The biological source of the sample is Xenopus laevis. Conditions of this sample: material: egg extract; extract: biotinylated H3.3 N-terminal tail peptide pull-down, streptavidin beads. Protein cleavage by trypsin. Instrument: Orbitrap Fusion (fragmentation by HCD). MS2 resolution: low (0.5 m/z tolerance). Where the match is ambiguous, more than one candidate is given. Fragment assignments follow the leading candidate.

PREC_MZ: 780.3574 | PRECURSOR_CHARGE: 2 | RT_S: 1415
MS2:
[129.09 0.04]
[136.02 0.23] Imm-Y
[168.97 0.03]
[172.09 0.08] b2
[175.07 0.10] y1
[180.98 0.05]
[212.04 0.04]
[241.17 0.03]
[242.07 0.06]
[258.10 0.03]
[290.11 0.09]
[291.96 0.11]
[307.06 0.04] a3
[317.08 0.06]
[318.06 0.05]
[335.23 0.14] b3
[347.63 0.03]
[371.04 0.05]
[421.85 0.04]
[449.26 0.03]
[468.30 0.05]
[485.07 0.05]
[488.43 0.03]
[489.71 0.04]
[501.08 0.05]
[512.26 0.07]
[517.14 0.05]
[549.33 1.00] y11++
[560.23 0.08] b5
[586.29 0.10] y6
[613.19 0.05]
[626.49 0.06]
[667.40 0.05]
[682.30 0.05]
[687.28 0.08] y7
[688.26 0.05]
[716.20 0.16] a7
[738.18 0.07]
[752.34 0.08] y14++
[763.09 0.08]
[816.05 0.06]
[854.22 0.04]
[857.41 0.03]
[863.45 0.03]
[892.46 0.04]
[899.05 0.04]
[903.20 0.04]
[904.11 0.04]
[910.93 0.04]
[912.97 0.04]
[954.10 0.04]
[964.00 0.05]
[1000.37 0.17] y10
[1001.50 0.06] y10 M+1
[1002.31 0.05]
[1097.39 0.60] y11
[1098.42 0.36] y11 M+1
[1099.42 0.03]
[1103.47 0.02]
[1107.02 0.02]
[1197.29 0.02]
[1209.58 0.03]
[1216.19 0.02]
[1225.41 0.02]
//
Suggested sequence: GNYQPPSETPGDAAR [high, 99%]
Chemical formula: C65H98N20O25
Calculated mass: 1558.7012 Da
Precursor mass error: -0.6 ppm
Matched intensity: 60%
Stretches of unproven order: P6-E8, P10-A14